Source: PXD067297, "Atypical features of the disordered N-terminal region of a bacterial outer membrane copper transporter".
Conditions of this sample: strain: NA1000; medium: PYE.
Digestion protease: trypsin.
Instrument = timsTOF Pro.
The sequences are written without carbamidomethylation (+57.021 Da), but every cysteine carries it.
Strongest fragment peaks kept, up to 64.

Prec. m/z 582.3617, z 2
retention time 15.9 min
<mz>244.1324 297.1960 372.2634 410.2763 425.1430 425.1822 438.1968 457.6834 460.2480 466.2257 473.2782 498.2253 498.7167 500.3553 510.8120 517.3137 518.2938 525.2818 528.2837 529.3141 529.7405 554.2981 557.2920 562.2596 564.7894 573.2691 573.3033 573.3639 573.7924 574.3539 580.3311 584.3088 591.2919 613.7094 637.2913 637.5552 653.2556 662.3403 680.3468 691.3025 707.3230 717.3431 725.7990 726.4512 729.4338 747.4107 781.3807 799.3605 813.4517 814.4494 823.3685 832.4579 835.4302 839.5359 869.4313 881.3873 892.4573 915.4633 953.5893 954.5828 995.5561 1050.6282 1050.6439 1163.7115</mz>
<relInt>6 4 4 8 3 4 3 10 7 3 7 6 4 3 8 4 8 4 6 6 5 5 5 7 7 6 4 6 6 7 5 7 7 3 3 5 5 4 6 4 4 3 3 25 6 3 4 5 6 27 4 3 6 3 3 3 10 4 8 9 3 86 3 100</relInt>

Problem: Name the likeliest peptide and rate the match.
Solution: IPNLPEKPKK (confidence 0.99)

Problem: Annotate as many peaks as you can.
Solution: [(1163.7115, "parent+"), (1050.6282, "y9+"), (726.4512, "y6+"), (518.2938, "b5-NH3+"), (953.5893, "y8+"), (573.3639, "parent-H2O++"), (372.2634, "y3+"), (517.3137, "b5-H2O+"), (297.1960, "a3+"), (839.5359, "y7+"), (500.3553, "y4+")]